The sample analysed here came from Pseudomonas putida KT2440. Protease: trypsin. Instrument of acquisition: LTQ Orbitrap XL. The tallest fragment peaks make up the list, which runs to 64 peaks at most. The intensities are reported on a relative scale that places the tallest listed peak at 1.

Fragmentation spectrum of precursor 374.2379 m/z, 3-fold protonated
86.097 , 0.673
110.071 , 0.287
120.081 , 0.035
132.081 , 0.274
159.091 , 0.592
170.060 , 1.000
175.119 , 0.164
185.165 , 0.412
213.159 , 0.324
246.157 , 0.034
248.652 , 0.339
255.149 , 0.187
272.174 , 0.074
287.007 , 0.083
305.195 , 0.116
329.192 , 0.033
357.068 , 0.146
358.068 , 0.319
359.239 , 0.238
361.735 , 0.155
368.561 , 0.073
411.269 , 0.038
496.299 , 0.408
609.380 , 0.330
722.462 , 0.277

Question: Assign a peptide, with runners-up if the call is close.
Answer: WLVLLHLAR
Match probability: 99%

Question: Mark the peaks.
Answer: 86.097 is immonium L/I; 110.071 is immonium H; 159.091 is immonium W; 175.119 is y1; 185.165 is LV-CO internal; 213.159 is LV internal; 246.157 is y2; 248.652 is y4++; 272.174 is a2; 305.195 is y5++; 359.239 is y3; 361.735 is y6++; 368.561 is precursor-NH3+++; 411.269 is y7++; 496.299 is y4; 609.380 is y5; 722.462 is y6

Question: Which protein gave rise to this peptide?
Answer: Transcriptional regulator, MarR family (PP_4515, Q88EF0), residues 39 to 47.

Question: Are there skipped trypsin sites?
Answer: No, none.

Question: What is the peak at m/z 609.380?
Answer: The annotation at m/z 609.380 is y5, which stands for the last 5 residues (LHLAR), charge 1+.

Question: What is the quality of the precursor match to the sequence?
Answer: We calculate m/z 374.2378, so the error is +0.2 ppm.